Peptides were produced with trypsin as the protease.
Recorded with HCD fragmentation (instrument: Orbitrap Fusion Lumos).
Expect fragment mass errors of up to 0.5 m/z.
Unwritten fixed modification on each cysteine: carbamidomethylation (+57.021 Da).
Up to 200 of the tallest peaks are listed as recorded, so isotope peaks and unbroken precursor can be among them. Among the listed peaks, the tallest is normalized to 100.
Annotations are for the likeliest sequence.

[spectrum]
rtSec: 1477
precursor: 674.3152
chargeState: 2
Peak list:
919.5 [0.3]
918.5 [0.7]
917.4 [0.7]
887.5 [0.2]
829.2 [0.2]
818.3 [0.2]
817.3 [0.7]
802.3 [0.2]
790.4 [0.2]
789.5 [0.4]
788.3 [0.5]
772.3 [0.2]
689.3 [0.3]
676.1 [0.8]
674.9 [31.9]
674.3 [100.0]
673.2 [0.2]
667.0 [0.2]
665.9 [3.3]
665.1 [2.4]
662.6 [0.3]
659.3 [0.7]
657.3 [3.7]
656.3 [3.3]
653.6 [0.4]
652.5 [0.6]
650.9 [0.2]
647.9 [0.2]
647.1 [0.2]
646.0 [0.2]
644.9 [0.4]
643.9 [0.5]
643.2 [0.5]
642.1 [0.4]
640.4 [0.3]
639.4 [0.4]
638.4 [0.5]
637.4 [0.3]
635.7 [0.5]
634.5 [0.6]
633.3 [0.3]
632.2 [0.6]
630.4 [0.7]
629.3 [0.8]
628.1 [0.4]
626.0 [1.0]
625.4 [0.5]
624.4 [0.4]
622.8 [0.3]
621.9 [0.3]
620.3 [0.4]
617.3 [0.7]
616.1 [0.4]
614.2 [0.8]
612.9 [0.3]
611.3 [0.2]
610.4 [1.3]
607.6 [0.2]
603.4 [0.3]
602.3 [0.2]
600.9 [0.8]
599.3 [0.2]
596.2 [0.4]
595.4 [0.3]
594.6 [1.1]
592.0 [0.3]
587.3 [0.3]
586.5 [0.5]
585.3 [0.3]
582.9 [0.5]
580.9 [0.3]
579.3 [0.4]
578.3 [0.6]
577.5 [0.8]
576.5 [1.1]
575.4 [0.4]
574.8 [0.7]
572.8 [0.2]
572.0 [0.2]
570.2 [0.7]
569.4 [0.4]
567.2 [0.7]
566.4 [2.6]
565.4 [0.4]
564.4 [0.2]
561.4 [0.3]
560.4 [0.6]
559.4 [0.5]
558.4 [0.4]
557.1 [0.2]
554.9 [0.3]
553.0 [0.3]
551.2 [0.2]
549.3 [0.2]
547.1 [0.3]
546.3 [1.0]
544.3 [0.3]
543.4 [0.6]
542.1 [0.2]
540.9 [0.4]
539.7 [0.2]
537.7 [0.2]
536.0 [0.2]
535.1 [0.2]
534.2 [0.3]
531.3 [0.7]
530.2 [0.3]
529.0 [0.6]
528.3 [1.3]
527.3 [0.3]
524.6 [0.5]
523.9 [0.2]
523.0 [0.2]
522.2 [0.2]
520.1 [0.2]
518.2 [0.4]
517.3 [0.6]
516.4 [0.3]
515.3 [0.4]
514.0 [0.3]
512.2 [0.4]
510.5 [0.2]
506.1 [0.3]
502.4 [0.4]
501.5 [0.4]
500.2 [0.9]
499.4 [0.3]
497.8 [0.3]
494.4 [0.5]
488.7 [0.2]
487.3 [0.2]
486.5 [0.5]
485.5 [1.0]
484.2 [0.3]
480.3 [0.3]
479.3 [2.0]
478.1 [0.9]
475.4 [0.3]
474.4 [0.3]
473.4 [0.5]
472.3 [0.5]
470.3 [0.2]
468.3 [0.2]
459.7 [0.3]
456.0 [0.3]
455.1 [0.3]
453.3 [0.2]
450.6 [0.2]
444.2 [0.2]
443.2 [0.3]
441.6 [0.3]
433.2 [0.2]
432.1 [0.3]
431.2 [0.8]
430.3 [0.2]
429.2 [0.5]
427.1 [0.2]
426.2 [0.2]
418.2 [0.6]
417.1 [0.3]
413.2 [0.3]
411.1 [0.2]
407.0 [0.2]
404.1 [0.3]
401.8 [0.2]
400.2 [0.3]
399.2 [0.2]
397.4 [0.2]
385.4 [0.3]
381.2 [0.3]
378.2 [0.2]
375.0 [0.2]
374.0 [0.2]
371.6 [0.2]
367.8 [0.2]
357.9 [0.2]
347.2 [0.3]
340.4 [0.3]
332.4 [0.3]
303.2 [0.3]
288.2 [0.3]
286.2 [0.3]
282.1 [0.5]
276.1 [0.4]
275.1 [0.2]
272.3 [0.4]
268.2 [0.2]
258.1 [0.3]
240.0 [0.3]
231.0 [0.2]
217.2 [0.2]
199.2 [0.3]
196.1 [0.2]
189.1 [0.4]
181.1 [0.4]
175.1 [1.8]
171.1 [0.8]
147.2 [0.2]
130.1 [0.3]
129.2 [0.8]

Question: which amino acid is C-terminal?
Arginine (R)

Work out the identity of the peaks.
y1 +R	175.1
y2 +Q	303.2
y3 +Q	431.2
y4 +E	560.4
y5 +E	689.3
y6 +Q	817.3
y9²⁺ +ASR	566.4
b2 +SE	217.2
b3 +A	288.2
b5 +SR	531.3
b6 +Q	659.3
b7 +E	788.3
b8 +E	917.4
b2-H2O	199.2
a2	189.1
a4	347.2
prec-H2O²⁺	665.1
y3 13C	432.1
y4 13C	561.4
y6 13C	818.3

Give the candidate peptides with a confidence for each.
SEASRQEEQQR
How sure: firm, 99%
Other possibilities: -

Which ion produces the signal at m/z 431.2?
The peak at m/z 431.2 comes from y3, that is, the last 3 residues (QQR), charge 1+.

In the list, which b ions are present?
b2, b3, b5, b6, b7 and b8.